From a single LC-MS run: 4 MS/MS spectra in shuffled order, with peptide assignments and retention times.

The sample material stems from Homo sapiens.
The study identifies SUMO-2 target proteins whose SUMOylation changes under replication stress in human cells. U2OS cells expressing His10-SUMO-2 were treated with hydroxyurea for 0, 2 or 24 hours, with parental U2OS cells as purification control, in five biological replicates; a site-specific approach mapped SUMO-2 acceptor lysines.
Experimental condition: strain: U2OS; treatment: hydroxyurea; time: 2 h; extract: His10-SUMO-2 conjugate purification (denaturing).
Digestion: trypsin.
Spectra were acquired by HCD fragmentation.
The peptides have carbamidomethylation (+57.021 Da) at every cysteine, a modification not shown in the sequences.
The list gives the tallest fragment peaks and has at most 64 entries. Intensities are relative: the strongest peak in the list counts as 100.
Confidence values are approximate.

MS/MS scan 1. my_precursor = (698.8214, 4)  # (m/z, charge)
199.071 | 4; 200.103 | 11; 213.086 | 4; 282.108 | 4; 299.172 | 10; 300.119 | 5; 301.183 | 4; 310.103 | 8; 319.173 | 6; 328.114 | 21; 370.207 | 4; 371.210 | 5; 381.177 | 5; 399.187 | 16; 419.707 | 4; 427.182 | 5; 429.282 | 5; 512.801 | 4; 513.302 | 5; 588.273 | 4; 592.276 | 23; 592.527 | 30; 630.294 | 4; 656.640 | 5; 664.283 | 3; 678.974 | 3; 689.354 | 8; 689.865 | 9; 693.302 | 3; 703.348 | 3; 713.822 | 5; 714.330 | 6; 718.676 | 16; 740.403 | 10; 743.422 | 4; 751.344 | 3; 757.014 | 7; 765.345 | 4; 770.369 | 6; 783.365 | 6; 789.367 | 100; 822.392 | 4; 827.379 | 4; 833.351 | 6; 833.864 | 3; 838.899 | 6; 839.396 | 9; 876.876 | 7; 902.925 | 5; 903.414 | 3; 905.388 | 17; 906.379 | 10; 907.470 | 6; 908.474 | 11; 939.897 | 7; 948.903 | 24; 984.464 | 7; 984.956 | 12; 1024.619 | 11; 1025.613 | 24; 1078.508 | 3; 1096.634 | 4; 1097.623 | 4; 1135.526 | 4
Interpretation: (pyro)-QSEVPDSVYQHLVQDRHNENDSGR
P(correct): 0.99
What each peak is: 319.173 (y(3)) | 664.283 (y(11) 2+) | 713.822 (y(12) 2+) | 770.369 (y(13) 2+) | 838.899 (y(14) 2+) | 902.925 (y(15) 2+) | 984.464 (y(16) 2+) | 656.640 (y(16) 3+) | 718.676 (y(18) 3+) | 757.014 (y(19) 3+) | 789.367 (y(20) 3+) | 822.392 (y(21) 3+) | 199.071 (b(2)) | 328.114 (b(3)) | 427.182 (b(4)) | 310.103 (b(3)-H2O) | 300.119 (a(3)) | 399.187 (a(4)) | 714.330 (y(12) 2+ 13C) | 839.396 (y(14) 2+ 13C)
Recorded at 68.1 min

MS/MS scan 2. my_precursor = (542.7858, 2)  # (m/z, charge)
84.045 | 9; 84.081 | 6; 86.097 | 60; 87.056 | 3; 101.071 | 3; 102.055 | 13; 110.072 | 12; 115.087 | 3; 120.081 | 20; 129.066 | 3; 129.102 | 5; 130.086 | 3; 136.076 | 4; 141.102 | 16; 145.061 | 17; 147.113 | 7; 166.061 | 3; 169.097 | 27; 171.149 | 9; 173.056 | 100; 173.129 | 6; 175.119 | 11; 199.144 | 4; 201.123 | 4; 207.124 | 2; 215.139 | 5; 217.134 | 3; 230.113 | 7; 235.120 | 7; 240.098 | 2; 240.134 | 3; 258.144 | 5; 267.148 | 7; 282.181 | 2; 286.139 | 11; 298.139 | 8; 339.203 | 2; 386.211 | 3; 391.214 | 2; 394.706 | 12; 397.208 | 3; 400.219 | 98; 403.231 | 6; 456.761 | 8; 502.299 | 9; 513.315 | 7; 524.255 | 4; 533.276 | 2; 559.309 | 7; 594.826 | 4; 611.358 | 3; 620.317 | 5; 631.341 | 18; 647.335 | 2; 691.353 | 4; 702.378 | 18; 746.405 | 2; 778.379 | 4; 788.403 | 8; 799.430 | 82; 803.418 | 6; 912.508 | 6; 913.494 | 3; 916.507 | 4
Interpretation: (carb)-ELPAEVVER
P(correct): 0.99
What each peak is: 175.119 (y(1)) | 403.231 (y(3)) | 502.299 (y(4)) | 631.341 (y(5)) | 702.378 (y(6)) | 799.430 (y(7)) | 400.219 (y(7) 2+) | 912.508 (y(8)) | 456.761 (y(8) 2+) | 173.056 (b(1)) | 286.139 (b(2)) | 391.214 (y(7)-H2O 2+) | 145.061 (a(1)) | 258.144 (a(2)) | 141.102 (int. PA-CO) | 169.097 (int. PA) | 171.149 (int. VV-CO) | 199.144 (int. VV) | 282.181 (int. LPA) | 298.139 (int. PAE) | 397.208 (int. PAEV) | 84.045 (immonium E-H2O) | 86.097 (immonium L/I) | 102.055 (immonium E)
Recorded at 65.7 min

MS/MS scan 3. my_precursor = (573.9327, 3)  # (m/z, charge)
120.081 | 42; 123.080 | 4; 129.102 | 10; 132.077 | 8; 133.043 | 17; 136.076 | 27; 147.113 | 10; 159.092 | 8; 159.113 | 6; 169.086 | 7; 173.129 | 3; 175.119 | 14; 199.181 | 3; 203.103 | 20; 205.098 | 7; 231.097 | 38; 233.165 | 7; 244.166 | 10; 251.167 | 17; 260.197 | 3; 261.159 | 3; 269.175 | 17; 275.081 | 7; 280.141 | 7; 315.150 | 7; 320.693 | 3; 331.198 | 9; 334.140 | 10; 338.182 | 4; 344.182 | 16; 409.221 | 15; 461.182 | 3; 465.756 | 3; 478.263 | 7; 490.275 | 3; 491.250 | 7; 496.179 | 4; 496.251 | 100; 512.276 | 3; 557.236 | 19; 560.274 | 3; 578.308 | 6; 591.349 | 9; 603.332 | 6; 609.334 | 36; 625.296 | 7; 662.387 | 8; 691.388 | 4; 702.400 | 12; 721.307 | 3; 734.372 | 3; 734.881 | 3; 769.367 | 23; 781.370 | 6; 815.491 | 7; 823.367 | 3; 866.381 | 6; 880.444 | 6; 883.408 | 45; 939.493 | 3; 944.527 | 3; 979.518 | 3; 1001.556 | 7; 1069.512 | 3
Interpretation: TELFCSVNCLSAYR
P(correct): 0.99
What each peak is: 175.119 (y(1)) | 338.182 (y(2)) | 409.221 (y(3)) | 496.251 (y(4)) | 609.334 (y(5)) | 769.367 (y(6)) | 883.408 (y(7)) | 1069.512 (y(9)) | 231.097 (b(2)) | 344.182 (b(3)) | 491.250 (b(4)) | 866.381 (y(7)-NH3) | 203.103 (a(2)) | 233.165 (int. LF-CO) | 261.159 (int. LF) | 275.081 (int. NC) | 461.182 (int. CSVN) | 120.081 (immonium F) | 133.043 (immonium C(cam)) | 136.076 (immonium Y)
Recorded at 82.5 min

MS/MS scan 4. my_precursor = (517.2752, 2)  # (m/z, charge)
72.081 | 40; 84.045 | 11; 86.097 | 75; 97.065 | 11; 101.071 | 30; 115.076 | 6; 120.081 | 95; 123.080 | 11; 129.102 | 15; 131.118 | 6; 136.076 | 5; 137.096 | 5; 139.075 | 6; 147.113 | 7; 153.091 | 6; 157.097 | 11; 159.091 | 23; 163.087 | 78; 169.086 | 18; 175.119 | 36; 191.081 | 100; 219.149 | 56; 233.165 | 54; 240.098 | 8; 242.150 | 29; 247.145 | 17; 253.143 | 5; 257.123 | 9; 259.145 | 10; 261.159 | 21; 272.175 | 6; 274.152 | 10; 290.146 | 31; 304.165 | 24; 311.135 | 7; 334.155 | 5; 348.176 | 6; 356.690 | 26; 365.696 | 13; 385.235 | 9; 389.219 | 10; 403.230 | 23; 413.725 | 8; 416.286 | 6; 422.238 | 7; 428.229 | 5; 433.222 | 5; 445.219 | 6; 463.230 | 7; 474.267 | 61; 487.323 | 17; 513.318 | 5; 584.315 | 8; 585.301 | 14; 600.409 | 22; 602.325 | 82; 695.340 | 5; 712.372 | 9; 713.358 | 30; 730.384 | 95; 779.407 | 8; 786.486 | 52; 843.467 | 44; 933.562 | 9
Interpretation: (carb)-FLQQALDR
P(correct): 0.99
What each peak is: 175.119 (y(1)) | 290.146 (y(2)) | 403.230 (y(3)) | 474.267 (y(4)) | 602.325 (y(5)) | 730.384 (y(6)) | 365.696 (y(6) 2+) | 843.467 (y(7)) | 422.238 (y(7) 2+) | 191.081 (b(1)) | 304.165 (b(2)) | 584.315 (y(5)-H2O) | 585.301 (y(5)-NH3) | 712.372 (y(6)-H2O) | 713.358 (y(6)-NH3) | 356.690 (y(6)-H2O 2+) | 413.725 (y(7)-NH3 2+) | 163.087 (a(1)) | 242.150 (int. LQ) | 257.123 (int. QQ) | 84.045 (immonium Q-NH3) | 86.097 (immonium L/I) | 101.071 (immonium Q) | 120.081 (immonium F)
Recorded at 97.3 min